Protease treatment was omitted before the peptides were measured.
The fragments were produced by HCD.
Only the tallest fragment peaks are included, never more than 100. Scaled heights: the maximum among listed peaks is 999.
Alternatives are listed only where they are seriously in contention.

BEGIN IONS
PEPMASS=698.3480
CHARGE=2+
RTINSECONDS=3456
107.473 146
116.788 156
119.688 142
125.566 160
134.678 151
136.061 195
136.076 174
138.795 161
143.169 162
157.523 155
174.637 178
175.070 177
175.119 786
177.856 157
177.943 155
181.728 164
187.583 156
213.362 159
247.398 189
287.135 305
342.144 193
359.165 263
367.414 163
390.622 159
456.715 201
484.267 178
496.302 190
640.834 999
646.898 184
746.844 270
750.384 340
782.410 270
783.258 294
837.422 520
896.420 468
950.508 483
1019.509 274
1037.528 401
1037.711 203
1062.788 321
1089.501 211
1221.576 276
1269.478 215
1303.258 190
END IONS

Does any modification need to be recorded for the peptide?
No, none.

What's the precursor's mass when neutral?
1394.681 Da, calculated as (m/z − 1.00728) × 2.

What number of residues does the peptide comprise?
The peptide has 12 residues.

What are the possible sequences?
{"DSRSLSYSPVER": "99%"}

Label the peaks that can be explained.
640.834: y11²⁺, 175.119: y1, 837.422: y7, 950.508: y8, 896.420: b8, 1037.528: y9, 750.384: y6, 287.135: y2-NH3, 1221.576: b11, 1019.509: y9-H2O, 359.165: b3, 342.144: b3-NH3, 175.070: a2, 136.076: immonium Y

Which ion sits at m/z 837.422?
m/z 837.422: y7, the last 7 residues (SYSPVER), charge 1+.

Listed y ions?
y1, y6, y7, y8, y9 and y11.

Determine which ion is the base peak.
m/z 640.834 is labelled y11²⁺, which refers to the last 11 residues (SRSLSYSPVER), charge 2+.

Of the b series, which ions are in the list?
b3, b8 and b11.